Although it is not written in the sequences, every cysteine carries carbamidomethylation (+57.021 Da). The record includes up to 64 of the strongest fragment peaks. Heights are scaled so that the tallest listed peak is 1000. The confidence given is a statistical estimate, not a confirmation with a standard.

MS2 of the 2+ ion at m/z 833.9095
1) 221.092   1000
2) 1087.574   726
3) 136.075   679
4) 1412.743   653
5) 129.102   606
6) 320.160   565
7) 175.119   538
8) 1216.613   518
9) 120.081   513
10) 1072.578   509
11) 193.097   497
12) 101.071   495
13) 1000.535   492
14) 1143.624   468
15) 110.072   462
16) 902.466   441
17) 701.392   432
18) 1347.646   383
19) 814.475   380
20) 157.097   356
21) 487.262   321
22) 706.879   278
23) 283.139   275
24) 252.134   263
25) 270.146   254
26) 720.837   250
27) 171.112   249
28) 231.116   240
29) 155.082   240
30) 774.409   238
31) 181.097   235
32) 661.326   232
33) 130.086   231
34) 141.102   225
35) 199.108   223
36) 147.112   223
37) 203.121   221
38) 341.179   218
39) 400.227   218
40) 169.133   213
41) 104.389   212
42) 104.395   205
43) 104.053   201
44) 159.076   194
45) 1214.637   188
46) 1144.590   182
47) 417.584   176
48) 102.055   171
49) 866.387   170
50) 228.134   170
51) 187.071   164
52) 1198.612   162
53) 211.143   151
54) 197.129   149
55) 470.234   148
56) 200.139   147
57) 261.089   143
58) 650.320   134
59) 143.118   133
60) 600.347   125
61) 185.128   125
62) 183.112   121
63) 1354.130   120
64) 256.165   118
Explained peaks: 175.119 y1, 400.227 y4, 487.262 y5, 600.347 y6, 701.392 y7, 814.475 y8, 1000.535 y10, 1087.574 y11, 1216.613 y12, 1347.646 y13, 221.092 b2, 320.160 b3, 470.234 y5-NH3, 1198.612 y12-H2O, 193.097 a2, 102.055 imm. E, 104.053 imm. M, 136.075 imm. Y
Possible peptides:
1. GYVMESGEITLSGPAR, very high
Chemical formula: C71H115N19O25S
Calculated mass: 1665.8032 Da
Precursor mass error: +0.7 ppm
Backbone bonds with an ion: 11 of 15
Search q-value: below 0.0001
Protein match: ABC transporter, ATP-binding protein (L490_1826, A0ABR4RDE6)
Stretches of unproven order: G1-Y2, G7-E8, G13-A15
Likely also present: GVVPTAAGLQLSEQAAR/2 at m/z 834.46, with 157.097 b2, 256.165 b3, 661.326 y6, 774.409 y7, 902.466 y8, 1072.578 y10, 1412.743 y14

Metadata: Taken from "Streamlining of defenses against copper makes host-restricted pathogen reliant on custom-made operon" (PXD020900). Sample species: Bordetella bronchiseptica. Conditions of this sample: material: cells; medium: Stainer-Scholte medium. Digestion of the proteins employed trypsin. The experiment used Q Exactive as its mass spectrometer.